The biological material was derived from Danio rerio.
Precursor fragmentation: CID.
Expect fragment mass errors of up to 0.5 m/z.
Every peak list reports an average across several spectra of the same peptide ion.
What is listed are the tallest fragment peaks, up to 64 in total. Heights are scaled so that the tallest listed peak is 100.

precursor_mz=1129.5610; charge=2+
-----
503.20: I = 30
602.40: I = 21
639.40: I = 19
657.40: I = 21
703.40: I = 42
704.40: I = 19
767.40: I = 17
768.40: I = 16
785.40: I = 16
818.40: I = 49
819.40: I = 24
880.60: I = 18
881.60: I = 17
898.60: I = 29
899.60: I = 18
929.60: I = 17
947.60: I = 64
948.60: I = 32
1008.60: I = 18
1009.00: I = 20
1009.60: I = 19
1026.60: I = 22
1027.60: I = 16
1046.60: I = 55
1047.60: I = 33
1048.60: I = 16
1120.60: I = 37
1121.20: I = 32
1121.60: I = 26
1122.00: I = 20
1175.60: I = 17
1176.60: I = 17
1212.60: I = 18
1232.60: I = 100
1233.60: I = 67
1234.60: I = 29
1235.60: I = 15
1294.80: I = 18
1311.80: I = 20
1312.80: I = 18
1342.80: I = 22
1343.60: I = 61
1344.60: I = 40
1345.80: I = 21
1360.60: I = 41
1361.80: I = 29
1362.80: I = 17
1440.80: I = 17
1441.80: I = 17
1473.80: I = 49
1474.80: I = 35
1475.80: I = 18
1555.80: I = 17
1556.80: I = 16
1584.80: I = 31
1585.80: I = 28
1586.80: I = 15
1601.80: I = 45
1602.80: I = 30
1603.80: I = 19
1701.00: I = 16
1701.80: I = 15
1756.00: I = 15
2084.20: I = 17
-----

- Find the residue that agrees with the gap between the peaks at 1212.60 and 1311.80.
  The interval measures 99.20 and matches valine (V), residue mass 99.07.

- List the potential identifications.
  #1 LESDLVQIQGEVEDTVQEAR (0.99)

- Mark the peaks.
  503.20: y4+
602.40: y5+
639.40: b6-H2O+
657.40: b6+
703.40: y6+
704.40: y6+ isotope
767.40: b7-H2O+
785.40: b7+
818.40: y7+
819.40: y7+ isotope
880.60: b8-H2O+
898.60: b8+
899.60: b8+ isotope
929.60: y8-H2O+
947.60: y8+
948.60: y8+ isotope
1008.60: b9-H2O+ or y18++
1009.60: b9-NH3+
1026.60: b9+
1027.60: b9+ isotope
1046.60: y9+
1047.60: y9+ isotope
1120.60: p-H2O++
1175.60: y10+
1212.60: b11+
1232.60: y11+
1233.60: y11+ isotope
1294.80: b12-NH3+
1311.80: b12+
1312.80: b12+ isotope
1360.60: y12+
1440.80: b13+
1441.80: b13+ isotope
1473.80: y13+
1474.80: y13+ isotope
1555.80: b14+
1556.80: b14+ isotope
1601.80: y14+
1602.80: y14+ isotope
1701.00: y15+
1701.80: y15+ isotope
1756.00: b16+
2084.20: b19+